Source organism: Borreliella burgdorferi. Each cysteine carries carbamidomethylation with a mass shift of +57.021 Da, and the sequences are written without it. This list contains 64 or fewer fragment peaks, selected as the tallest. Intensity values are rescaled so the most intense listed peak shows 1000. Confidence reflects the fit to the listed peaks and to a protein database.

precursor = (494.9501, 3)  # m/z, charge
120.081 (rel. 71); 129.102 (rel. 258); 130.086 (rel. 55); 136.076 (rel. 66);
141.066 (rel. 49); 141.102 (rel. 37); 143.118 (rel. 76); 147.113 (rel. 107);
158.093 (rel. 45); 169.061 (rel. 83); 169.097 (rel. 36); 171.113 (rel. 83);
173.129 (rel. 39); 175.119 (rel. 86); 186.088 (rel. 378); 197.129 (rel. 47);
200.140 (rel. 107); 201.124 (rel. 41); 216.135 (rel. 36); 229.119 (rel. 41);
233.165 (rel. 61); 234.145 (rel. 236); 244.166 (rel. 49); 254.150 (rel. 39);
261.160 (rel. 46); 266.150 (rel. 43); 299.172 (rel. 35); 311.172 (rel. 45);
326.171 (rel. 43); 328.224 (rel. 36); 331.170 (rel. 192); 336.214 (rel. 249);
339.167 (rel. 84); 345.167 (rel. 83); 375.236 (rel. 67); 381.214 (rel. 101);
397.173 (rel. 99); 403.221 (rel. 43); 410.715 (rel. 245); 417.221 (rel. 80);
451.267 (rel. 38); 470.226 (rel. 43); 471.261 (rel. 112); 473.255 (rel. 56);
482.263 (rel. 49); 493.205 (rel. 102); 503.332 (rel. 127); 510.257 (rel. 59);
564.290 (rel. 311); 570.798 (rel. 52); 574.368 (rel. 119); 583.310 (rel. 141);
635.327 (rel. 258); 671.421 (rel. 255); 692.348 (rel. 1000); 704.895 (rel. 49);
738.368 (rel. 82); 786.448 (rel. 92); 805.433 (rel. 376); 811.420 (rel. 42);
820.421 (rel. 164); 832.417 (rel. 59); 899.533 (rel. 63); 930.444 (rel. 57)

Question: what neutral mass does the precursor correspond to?
Mass (neutral) 1481.828 Da, computed as (m/z − 1.00728) × 3.

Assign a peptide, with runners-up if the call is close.
W[+15.9949]RLYGIREFVK - 90%

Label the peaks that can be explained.
y1 = 147.11 | y3++ = 197.13 | b4 = 635.33 | b5 = 692.35 | b6 = 805.43 | b6++ = 403.22 | y1-H2O = 129.10 | y1-NH3 = 130.09 | y3-H2O = 375.24 | F immonium = 120.08 | Y immonium = 136.08

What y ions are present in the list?
y1 and y3.

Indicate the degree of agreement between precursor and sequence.
The calculated m/z comes out at 494.9454, for an error of +9.5 ppm.